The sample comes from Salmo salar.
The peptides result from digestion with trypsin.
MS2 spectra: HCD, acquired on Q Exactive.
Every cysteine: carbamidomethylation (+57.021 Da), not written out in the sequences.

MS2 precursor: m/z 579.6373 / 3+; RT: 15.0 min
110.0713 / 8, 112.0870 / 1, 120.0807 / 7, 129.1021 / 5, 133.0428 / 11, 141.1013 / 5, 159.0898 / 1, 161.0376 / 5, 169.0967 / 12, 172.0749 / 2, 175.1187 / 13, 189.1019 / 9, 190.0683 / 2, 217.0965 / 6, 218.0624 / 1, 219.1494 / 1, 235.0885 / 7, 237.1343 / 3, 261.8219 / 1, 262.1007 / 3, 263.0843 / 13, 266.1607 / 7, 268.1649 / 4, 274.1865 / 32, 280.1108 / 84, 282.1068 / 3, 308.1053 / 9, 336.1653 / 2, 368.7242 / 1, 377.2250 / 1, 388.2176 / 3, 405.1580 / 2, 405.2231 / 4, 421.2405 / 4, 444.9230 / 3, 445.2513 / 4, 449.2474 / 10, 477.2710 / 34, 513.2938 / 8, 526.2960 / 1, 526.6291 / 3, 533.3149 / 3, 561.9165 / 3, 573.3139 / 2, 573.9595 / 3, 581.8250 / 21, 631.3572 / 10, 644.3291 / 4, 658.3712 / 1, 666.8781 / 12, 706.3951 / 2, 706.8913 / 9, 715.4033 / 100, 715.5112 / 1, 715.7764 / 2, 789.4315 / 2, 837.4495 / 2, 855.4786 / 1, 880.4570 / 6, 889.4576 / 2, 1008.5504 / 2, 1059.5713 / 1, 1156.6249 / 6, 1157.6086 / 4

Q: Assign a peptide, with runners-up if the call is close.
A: CFPAVHKPRPSGEVR
Assignment confidence: 99%

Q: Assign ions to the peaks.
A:
110.07	H immonium
112.09	R-NH3 immonium
120.08	F immonium
133.04	a1
141.10	PA-CO internal
169.10	PA internal
175.12	y1
237.13	VH internal
266.16	HK internal
268.16	PAV internal
274.19	y2
280.11	a2
308.11	b2
405.16	b3
405.22	PAVH internal
444.92	y12^3
449.25	y8^2
477.27	y13^3
513.29	y9^2
526.30	y14^3
526.63	y14^3 isotope
533.31	PAVHK internal
573.31	y10-NH3^2
573.96	parent-NH3^3
581.83	y10^2
631.36	y11^2
644.33	y6
666.88	y12^2
706.40	y13-H2O^2
706.89	y13-NH3^2
715.40	y13^2
880.46	y8-NH3
1008.55	y9-NH3